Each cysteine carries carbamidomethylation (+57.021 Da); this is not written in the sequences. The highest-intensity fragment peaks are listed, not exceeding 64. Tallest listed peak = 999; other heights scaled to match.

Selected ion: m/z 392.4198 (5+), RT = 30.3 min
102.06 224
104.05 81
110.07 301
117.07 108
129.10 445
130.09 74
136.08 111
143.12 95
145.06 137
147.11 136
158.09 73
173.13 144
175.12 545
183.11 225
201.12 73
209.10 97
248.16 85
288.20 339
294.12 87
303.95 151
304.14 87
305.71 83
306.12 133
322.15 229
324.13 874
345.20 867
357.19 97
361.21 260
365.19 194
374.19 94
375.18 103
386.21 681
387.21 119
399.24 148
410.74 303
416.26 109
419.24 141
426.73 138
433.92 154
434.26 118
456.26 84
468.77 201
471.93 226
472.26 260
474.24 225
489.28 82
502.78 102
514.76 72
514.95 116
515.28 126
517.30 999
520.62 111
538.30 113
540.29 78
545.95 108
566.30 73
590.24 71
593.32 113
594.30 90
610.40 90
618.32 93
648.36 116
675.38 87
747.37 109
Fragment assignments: 175.12 = y(1) +R, 288.20 = y(2) +L, 416.26 = y(3) +Q, 357.19 = b(3) +RAE, 456.26 = b(4) +V, 593.32 = b(5) +H, 361.21 = b(6)^2+ +K, 410.74 = b(7)^2+ +V, 433.92 = b(11)^3+, 471.93 = b(12)^3+ +N, 514.95 = b(13)^3+ +E, 158.09 = y(1)-NH3, 399.24 = y(3)-NH3, 594.30 = int. PRPEN, 102.06 = E immonium, 110.07 = H immonium, 472.26 = b(12)^3+ M+1
Assignment: RAEVHKVPRPENEQLR (very strong)
Modified residues: none | Molecular formula: C83H140N30O25 | Monoisotopic mass: 1957.0606 Da | Intensity explained: 28% | Bonds covered: 10 of 15 | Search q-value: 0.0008 | Protein match: Protein LSM14 homolog A (Lsm14a, Q8K2F8) | Protein's organism: Mus musculus | Neutral mass: 1957.063 Da | Order taken from the database: R1-E3, P8-E11

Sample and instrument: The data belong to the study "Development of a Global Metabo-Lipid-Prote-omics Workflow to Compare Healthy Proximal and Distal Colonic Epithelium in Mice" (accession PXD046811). Sample organism: Mus musculus. The sample: genotype: wild type; health: healthy. Digested with trypsin. Fragmentation was carried out by HCD, with Q Exactive HF-X as the instrument.